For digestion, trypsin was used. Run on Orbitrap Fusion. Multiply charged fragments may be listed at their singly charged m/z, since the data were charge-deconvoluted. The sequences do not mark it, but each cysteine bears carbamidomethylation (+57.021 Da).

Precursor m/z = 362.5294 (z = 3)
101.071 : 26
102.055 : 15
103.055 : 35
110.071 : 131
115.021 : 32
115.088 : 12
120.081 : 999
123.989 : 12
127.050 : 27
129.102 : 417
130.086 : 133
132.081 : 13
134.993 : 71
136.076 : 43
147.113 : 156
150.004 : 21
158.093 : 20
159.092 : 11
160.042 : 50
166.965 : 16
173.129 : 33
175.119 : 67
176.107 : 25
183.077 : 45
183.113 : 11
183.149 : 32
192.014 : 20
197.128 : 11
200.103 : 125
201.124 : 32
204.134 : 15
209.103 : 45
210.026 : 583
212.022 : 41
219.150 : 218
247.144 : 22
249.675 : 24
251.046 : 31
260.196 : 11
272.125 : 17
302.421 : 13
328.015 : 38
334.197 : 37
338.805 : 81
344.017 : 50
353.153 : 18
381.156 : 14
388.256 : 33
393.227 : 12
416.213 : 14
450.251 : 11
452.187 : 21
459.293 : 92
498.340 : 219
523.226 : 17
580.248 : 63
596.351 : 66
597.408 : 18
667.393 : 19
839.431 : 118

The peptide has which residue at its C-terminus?
Lysine, K.

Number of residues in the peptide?
A total of 11 residues.

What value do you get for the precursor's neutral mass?
In daltons, 1084.566, from (m/z − 1.00728) × 3.

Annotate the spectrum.
ion	m/z
immonium H	110.071
immonium F	120.081
y1-H2O	129.102
y1-NH3	130.086
y1	147.113
internal AAG	200.103
internal AH	209.103
a2	219.150
b2	247.144
y2	260.196
internal VGD	272.125
y7²⁺	334.197
y4	388.256
y5	459.293
y6	596.351
y7	667.393
y9	839.431

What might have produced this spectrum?
FVGDAHAAGLK, 99%

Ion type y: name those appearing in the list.
y1, y2, y4, y5, y6, y7 and y9.

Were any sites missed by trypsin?
Count: 0.